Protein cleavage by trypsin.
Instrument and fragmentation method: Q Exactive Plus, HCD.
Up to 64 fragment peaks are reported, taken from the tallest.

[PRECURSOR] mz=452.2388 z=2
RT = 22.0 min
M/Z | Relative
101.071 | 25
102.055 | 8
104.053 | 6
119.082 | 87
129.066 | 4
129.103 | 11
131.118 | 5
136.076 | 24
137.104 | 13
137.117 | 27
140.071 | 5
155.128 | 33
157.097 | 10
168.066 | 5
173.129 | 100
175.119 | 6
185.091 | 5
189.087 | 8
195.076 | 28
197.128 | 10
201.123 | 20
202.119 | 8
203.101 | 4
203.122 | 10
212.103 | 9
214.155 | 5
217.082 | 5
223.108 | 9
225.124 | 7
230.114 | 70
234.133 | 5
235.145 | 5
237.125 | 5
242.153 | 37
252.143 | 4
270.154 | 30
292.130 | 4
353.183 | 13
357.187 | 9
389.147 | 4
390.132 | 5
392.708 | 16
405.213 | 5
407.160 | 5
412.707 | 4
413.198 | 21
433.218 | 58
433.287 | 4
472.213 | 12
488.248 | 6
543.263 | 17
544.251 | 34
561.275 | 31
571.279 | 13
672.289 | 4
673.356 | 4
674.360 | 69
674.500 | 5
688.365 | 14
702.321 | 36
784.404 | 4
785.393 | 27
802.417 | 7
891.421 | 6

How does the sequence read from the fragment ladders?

Given a precursor m/z of 452.2388 and a charge of 2+, the neutral mass equals 902.463 Da.

y series, C-terminal end first, starting from the mass of water plus a proton (19.018):
y1 155.128: +136.110 = K(+8.01)
y2 270.154: +115.026 = D
y3 433.218: +163.064 = Y
y4 561.275: +128.057 = Q
y5 674.360: +113.085 = L/I
y6 802.417: +128.057 = Q
MH+ minus the last y ion: 101.05 = T

Calculated mass 902.459 Da; matched peptide TQIQYDK[Label:13C(6)15N(2)]. These steps cannot tell L from I.

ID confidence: 99%
Peak identities: 101.071 -> Q immonium | 136.076 -> Y immonium | 137.117 -> y1-18 | 155.128 -> y1 | 202.119 -> a2 | 212.103 -> b2-18 | 230.114 -> b2 | 252.143 -> y2-18 | 270.154 -> y2 | 292.130 -> internal QY | 392.708 -> y6-18^2 | 405.213 -> internal IQY | 433.218 -> y3 | 543.263 -> y4-18 | 544.251 -> y4-17 | 561.275 -> y4 | 674.360 -> y5 | 784.404 -> y6-18 | 785.393 -> y6-17 | 802.417 -> y6